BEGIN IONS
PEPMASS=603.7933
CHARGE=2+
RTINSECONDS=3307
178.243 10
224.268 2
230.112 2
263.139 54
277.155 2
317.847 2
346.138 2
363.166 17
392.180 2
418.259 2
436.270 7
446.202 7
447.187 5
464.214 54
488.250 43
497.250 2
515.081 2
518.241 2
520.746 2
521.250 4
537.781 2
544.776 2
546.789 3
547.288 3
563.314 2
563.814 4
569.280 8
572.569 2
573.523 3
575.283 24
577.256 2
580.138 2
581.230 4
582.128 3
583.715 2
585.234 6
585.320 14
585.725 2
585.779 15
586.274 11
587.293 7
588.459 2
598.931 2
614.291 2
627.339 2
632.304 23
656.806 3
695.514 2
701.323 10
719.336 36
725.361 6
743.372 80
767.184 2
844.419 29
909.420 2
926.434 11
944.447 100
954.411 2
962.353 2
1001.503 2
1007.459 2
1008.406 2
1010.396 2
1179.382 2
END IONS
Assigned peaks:
  263.139 y2
  346.138 b3-NH3
  363.166 b3
  446.202 b4-H2O
  447.187 b4-NH3
  464.214 b4
  488.250 y4
  575.283 y5
  614.291 b6-H2O
  632.304 b6
  701.323 b7-H2O
  719.336 b7
  725.361 y7-H2O
  743.372 y7
  844.419 y8
  926.434 b9-H2O
  944.447 b9
Sequences that fit:
1) QAYTPASPQPF 99%
Monoisotopic mass: 1205.5717 Da
Error: +0.3 ppm
Organism: Homo sapiens
Measured neutral mass: 1205.572 Da

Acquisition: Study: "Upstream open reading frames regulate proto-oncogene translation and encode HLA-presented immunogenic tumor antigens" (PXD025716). The biological material was derived from Homo sapiens. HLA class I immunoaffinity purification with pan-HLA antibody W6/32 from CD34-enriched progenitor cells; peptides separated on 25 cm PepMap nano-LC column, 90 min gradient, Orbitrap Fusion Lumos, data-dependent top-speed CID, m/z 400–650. Conditions of this sample: material: CD34-enriched hematopoietic progenitor cells from mobilized blood; clinical group: benign (no hematological malignancy); extract: HLA class I peptides (W6/32 immunoaffinity); method: nano-LC-MS/MS, Orbitrap Fusion Lumos, CID, positive. The spectra come from peptides that were not subjected to protease digestion. Precursor fragmentation: CID.